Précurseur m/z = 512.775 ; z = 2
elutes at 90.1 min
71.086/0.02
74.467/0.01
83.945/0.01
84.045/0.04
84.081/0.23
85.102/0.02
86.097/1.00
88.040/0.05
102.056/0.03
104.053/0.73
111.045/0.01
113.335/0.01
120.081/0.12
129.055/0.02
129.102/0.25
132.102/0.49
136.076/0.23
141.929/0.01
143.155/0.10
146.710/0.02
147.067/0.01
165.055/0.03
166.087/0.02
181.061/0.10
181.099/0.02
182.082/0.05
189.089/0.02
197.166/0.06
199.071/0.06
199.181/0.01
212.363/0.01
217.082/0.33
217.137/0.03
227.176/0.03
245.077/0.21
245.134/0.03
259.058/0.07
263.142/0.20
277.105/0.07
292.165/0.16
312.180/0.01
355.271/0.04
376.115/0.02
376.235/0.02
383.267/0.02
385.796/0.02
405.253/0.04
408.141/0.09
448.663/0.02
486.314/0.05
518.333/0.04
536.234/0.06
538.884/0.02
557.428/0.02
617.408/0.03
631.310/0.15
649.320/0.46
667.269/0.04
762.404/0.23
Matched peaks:
86.10  imm(L/I)
104.05  imm(M)
132.10  y(1)
649.32  b(5)
217.08  a(2)
84.08  imm(K-NH3)
136.08  imm(Y)
762.40  b(6)
245.08  b(2)
263.14  y(2)
292.17  int. YK
631.31  b(5)-H2O
408.14  b(3)
536.23  b(4)
88.04  a(1)
486.31  int. KIIM
518.33  int. YKII
84.05  imm(E-H2O)
405.25  int. YKI
355.27  int. KII
102.06  imm(E)
227.18  int. II
245.13  y(2)-H2O
617.41  y(5)
199.18  int. II-CO
Putative IDs:
1. DEYKIIML, 99%
Elemental formula: C47H77N9O14S
Monoisotopic mass: 1023.5311 Da
Bond coverage: 6 of 7
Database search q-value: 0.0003
Taxon: Homo sapiens

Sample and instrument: Sample origin: Homo sapiens. Sample details: extract: MHC class I immunoprecipitated peptides. Which protease was used? None; the peptides were measured undigested. Instrument for these spectra: orbitrap.